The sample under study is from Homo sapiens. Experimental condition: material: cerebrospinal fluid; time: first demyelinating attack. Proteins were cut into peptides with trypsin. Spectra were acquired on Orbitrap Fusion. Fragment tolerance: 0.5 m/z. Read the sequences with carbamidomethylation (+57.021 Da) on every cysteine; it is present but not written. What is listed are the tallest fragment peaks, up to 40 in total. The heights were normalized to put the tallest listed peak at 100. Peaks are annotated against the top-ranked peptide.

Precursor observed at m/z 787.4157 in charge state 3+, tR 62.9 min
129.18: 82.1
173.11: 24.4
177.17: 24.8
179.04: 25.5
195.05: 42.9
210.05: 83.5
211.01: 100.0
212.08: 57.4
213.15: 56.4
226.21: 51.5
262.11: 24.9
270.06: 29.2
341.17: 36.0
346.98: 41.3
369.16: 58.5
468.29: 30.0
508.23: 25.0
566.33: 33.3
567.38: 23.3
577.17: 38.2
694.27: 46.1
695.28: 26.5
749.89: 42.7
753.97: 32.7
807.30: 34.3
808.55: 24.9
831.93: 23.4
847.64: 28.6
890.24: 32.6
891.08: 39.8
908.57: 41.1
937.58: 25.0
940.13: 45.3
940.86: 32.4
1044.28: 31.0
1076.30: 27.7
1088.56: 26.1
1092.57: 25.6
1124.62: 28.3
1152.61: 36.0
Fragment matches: b2 (211.01); y3 (508.23); y5 (694.27); y5 isotope (695.28); y20+++ (749.89); y12++ (753.97); y6 (807.30); y15++ (890.24); y7 (908.57); y16++ (940.13); y9 (1152.61)
Suggested sequence: IPDGVVSVSPKEPFTISVWM[Oxidation]R - 0.90
Calculated monoisotopic mass: 2359.2246 Da
Precursor error: +0.3 ppm
Explained intensity: 30%
Cleavages seen: 10 of 20
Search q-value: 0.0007
Protein match: Calsyntenin-1 (CLSTN1, O94985)
Neutral mass: 2359.225 Da
Order not fixed by the main ion series: D3-V5, S7-S9, P10-E12, P13-F14, S17-V18, W19-R21